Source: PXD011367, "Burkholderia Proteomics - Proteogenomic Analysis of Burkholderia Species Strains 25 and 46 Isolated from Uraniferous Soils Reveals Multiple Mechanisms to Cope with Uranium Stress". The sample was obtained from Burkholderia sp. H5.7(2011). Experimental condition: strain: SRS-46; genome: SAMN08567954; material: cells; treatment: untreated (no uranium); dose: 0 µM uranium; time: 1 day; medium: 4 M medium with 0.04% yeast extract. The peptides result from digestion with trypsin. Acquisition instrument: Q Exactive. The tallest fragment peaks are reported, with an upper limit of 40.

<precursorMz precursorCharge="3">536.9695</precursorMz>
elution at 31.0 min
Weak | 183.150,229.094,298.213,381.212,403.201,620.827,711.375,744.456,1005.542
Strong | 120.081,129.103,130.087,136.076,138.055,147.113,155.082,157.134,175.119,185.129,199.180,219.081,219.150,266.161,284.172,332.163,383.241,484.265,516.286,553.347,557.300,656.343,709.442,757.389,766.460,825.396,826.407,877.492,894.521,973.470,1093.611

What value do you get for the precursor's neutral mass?
1607.887 Da, calculated as (m/z − 1.00728) × 3.

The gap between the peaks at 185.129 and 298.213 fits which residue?
Peak-to-peak difference 113.084; matches leucine or isoleucine (L/I), residue mass 113.084.

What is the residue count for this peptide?
Number of residues: 16.

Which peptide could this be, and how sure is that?
- LAIAM(ox)AQQGGVGIVHK [very strong]

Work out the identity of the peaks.
- 147.113: y1
- 284.172: y2
- 383.241: y3
- 553.347: y5
- 709.442: y7
- 766.460: y8
- 894.521: y9
- 1093.611: y11
- 620.827: y12++
- 656.343: y13++
- 185.129: b2
- 298.213: b3
- 516.286: b5
- 129.103: y1-H2O
- 130.087: y1-NH3
- 266.161: y2-H2O
- 877.492: y9-NH3
- 1005.542: y10-NH3
- 826.407: b8-NH3
- 157.134: a2
- 219.081: AM(ox) internal
- 332.163: IAM(ox) internal
- 403.201: AIAM(ox) internal

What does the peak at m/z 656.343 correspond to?
The ion y13++ gives the peak at m/z 656.343; it corresponds to the last 13 residues (AMAQQGGVGIVHK), charge 2+.

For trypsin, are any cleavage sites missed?
None present.